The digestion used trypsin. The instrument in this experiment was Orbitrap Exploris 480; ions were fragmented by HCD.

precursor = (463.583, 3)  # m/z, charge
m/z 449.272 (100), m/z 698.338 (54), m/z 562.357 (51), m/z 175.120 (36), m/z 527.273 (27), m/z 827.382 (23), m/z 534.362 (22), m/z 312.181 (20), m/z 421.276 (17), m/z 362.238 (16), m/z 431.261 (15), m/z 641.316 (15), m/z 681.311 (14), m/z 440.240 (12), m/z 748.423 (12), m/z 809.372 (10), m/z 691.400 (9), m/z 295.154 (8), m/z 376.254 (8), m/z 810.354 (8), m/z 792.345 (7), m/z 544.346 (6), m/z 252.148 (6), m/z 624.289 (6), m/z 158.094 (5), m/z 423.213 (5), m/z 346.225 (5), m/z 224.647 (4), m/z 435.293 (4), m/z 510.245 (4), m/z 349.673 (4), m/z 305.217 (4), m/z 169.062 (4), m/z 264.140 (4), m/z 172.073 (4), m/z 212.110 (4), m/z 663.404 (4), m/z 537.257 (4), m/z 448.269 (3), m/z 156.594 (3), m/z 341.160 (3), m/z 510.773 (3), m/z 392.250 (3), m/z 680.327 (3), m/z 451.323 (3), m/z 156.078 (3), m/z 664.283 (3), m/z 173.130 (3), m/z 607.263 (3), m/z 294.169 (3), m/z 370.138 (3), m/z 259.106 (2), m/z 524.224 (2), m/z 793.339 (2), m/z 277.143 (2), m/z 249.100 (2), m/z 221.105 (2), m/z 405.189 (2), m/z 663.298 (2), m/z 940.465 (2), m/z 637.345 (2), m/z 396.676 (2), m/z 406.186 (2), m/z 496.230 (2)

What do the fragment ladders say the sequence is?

The neutral mass is 1387.727 Da for the 3+ precursor at m/z 463.583.

y ladder, read from the C-terminal end, beginning with water plus a proton (19.018):
y1 175.120: +156.102 = R
y2 312.181: +137.061 = H
y3 440.240: +128.059 = Q
y4 527.273: +87.033 = S
y5 641.316: +114.043 = N
y6 698.338: +57.022 = G
y7 827.382: +129.044 = E
y8 940.465: +113.083 = L/I
Mass difference, last y ion to MH+: 448.27 = perhaps G + S, after taking off the terminal +304.21 (order unknown)

For the b series, read from the N-terminus and start from a proton (1.007):
b1 362.238: +361.231 = G with the terminal +304.21
b2 449.272: +87.034 = S
b3 562.357: +113.085 = L/I
b4 691.400: +129.043 = E
b5 748.423: +57.023 = G

We match the spectrum to [TMTpro]-GSLEGNSQHR, calculated mass 1387.713 Da. These steps cannot tell L from I.

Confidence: 0.99
Assignments: 449.272 -> b2+ | 698.338 -> y6+ | 562.357 -> b3+ | 175.120 -> y1+ | 527.273 -> y4+ | 827.382 -> y7+ | 534.362 -> a3+ | 312.181 -> y2+ | 421.276 -> a2+ | 362.238 -> b1+ | 431.261 -> b2-H2O+ | 641.316 -> y5+ | 681.311 -> y6-NH3+ | 440.240 -> y3+ | 748.423 -> b5+ | 809.372 -> y7-H2O+ | 691.400 -> b4+ | 295.154 -> y2-NH3+ | 810.354 -> y7-NH3+ | 544.346 -> b3-H2O+ | 624.289 -> y5-NH3+ | 158.094 -> y1-NH3+ | 423.213 -> y3-NH3+ | 510.245 -> y4-NH3+ | 349.673 -> y6++ | 305.217 -> tag ion | 264.140 -> y4++ | 172.073 -> GN internal | 212.110 -> y3-NH3++ | 663.404 -> a4+ | 156.594 -> y2++ | 341.160 -> y6-NH3++ | 680.327 -> y6-H2O+ | 294.169 -> y2-H2O+ | 259.106 -> GNS internal | 405.189 -> y7-H2O++ | 940.465 -> y8+